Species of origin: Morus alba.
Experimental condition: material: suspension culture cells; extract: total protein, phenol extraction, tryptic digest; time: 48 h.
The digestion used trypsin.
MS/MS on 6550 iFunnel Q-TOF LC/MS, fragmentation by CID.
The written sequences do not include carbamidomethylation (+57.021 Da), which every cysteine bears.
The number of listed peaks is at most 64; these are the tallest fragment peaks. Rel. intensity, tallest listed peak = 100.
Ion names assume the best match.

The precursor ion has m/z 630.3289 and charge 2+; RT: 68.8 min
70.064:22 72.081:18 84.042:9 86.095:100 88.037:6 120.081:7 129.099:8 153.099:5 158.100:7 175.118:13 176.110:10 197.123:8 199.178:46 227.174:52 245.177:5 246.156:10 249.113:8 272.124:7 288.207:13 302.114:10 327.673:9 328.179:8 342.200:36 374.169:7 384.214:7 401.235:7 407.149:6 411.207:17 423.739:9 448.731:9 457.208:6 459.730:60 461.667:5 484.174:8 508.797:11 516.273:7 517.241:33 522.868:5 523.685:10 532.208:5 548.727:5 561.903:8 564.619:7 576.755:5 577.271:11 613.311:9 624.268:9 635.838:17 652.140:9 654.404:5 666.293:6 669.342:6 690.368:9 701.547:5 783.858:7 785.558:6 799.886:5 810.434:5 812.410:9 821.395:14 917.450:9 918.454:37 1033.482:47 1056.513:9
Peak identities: 70.064 [immonium P]; 86.095 [immonium L/I]; 175.118 [y1]; 199.178 [a2]; 227.174 [b2]; 288.207 [y2]; 342.200 [b3]; 374.169 [int(MLE)]; 411.207 [y6++]; 457.208 [int(IDPM)]; 459.730 [y7++]; 517.241 [y8++]; 577.271 [y4]; 690.368 [y5]; 812.410 [b7]; 821.395 [y6]; 918.454 [y7]; 1033.482 [y8]
Assignment: LIDPMLECLR
Confidence in the match: near certain
Modifications: only the fixed ones; Formula: C54H94N14O16S2; Theoretical neutral mass: 1258.6414 Da; Bond coverage: 8 of 9; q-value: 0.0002; Observed mass: 1258.643 Da